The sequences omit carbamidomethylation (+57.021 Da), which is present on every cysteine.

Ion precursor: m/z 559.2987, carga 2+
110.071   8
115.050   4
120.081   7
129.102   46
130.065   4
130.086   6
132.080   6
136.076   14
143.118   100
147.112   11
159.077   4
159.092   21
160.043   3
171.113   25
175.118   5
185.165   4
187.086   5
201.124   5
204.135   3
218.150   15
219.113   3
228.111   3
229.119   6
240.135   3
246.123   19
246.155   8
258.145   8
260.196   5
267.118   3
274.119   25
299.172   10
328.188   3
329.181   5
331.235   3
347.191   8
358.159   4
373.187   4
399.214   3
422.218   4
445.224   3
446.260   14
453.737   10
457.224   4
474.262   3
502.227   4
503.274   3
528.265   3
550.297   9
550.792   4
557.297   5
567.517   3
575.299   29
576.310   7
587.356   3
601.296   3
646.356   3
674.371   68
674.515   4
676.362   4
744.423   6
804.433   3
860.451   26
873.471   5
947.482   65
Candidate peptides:
1. GISWVEVEAK, near certain, 99%
Modified residues: none
Calculated monoisotopic mass: 1116.5815 Da
Bond coverage: 8 of 9
Protein: Transcription termination factor 1 (TTF1, Q15361)
Stretches of unproven order: G1-I2
Annotation: 143.118 [a2], 674.371 [y6], 947.482 [y8], 129.102 [y1-H2O], 575.299 [y5], 860.451 [y7], 171.113 [b2], 274.119 [int(SW)], 159.092 [W immonium], 246.123 [int(SW-CO)], 218.150 [y2], 446.260 [y4], 147.112 [y1], 550.297 [precursor-H2O++], 258.145 [b3], 347.191 [y3], 229.119 [int(VE)], 130.086 [y1-NH3], 557.297 [y5-H2O], 329.181 [y3-H2O], 201.124 [y2-NH3], 373.187 [int(SWV)], 422.218 [y7-NH3++], 358.159 [int(EVE)], 502.227 [int(SWVE)], 328.188 [int(VEV)], 240.135 [b3-H2O]

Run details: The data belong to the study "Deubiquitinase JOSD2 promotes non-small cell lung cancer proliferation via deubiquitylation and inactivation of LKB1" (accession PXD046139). The sample is from Homo sapiens. Recorded for this sample: material: cell lysate affinity pull-down. Protease used: trypsin. The peptide ions were fragmented by HCD; the mass spectrometer was Q Exactive Plus.